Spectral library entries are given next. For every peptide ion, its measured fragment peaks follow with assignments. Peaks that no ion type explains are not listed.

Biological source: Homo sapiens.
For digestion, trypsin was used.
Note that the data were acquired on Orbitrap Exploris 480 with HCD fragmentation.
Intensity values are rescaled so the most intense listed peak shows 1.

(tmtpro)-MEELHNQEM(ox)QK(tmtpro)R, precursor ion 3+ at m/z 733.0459
110.071;1.000 [imm. H]
112.087;0.134 [imm. R-NH3]
175.119;0.806 [y1+]
305.215;0.294 [tag ion]
408.262;0.125 [a1+]
436.255;0.347 [b1+]
565.297;0.248 [b2+]
666.346;0.205 [a3+]
694.339;0.877 [b3+]
711.717;0.363 [p-CH4SO+++]
807.424;0.719 [b4+]
818.514;0.171 [y4-CH4SO+]
916.489;0.196 [a5+]
944.483;0.304 [b5+]
947.557;0.185 [y5-CH4SO+]
1058.522;0.127 [b6+]
1189.664;0.351 [y7-CH4SO+]
1326.724;0.365 [y8-CH4SO+]
Posterior probability: 99%

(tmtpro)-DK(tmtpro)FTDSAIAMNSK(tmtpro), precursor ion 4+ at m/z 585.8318
120.081;0.892 [imm. F]
305.214;0.644 [tag ion]
420.241;0.117 [b1+]
426.774;0.179 [b2++]
451.320;1.000 [y1+]
500.310;0.229 [b3++]
538.352;0.472 [y2+]
608.347;0.375 [b5++]
634.383;0.107 [y3-H2O+]
635.368;0.177 [y3-NH3+]
642.858;0.236 [b6-H2O++]
651.862;0.638 [b6++]
678.376;0.154 [b7-H2O++]
687.381;0.741 [b7++]
743.923;0.085 [b8++]
Posterior probability: 99%